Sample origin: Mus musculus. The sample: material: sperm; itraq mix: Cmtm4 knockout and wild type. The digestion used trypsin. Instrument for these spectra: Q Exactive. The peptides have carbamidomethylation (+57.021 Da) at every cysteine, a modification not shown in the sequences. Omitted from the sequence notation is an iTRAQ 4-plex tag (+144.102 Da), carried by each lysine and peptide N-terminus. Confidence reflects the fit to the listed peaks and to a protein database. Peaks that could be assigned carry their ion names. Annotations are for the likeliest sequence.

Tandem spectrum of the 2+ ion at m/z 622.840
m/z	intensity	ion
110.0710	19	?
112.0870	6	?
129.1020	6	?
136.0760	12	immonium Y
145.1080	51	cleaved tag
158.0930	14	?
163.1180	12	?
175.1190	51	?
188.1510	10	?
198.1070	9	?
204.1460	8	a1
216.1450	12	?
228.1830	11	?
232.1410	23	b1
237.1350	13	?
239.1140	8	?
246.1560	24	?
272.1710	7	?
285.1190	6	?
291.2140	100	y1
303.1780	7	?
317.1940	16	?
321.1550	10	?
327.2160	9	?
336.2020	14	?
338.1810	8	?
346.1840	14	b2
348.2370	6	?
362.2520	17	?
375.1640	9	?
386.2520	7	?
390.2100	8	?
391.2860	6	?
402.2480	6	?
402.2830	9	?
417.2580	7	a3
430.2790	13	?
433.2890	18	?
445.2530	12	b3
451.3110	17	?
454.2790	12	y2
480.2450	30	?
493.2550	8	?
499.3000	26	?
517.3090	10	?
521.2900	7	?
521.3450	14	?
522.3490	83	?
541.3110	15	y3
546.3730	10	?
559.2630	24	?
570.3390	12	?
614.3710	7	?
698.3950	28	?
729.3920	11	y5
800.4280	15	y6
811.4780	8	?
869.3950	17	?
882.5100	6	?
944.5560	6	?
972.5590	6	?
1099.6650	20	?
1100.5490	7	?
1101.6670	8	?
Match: SNVASTSYK (0.99)
Mods: only the fixed ones
Theoretical neutral mass: 1243.6652 Da
Backbone bonds with an ion: 7 of 8
Observed mass: 1243.665 Da